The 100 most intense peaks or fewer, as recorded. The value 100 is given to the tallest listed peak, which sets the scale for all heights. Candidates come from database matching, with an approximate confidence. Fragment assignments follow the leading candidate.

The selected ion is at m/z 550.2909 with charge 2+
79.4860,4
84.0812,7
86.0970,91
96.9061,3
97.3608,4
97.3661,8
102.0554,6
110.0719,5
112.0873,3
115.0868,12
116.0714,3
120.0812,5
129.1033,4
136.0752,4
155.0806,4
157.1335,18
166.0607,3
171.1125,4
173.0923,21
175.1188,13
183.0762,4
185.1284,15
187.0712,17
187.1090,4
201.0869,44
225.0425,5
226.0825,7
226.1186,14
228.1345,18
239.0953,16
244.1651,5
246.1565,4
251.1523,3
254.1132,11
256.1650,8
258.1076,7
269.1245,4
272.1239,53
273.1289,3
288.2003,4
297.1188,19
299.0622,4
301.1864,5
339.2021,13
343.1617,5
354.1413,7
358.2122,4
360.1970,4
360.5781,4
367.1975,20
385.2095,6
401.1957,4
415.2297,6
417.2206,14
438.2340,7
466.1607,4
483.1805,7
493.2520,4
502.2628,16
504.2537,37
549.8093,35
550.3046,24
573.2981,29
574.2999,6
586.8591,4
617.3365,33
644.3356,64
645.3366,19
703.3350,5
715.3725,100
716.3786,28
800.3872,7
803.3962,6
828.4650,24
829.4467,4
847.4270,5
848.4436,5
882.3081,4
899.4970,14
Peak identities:
244.1651,y2 +PK
301.1864,y3 +G
358.2122,y4 +G
415.2297,y5 +G
502.2628,y6 +S
573.2981,y7 +A
644.3356,y8 +A
715.3725,y9 +A
828.4650,y10 +L
899.4970,y11 +A
201.0869,b2 +EA
272.1239,b3 +A
385.2095,b4 +L
129.1033,y1-H2O
183.0762,b2-H2O
254.1132,b3-H2O
367.1975,b4-H2O
438.2340,b5-H2O
102.0554,a1
173.0923,a2
155.0806,int GP
157.1335,int AL-CO
185.1284,int AL
256.1650,int AAL
269.1245,int GGGP
84.0812,imm. K-NH3
86.0970,imm. L/I
273.1289,b3 isotope
574.2999,y7 isotope
645.3366,y8 isotope
716.3786,y9 isotope
Suggested sequence: EAALAAASGGGPK (confidence 0.99)
PTMs: none | Mass error: +0.3 ppm | Intensity explained: 60% | Bond coverage: 10 of 12 | Source protein: Propionyl-CoA carboxylase (Pden_3637, A1B860)

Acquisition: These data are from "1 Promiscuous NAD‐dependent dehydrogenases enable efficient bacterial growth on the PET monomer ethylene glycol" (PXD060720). Sampled organism(s): Paracoccus denitrificans SD1. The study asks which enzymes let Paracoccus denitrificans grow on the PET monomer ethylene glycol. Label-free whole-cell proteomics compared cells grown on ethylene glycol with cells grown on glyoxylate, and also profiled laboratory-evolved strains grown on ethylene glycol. Sample conditions: material: cells. Enzyme used for proteolysis: trypsin. Acquisition details: instrument Orbitrap Exploris 480, fragmentation HCD.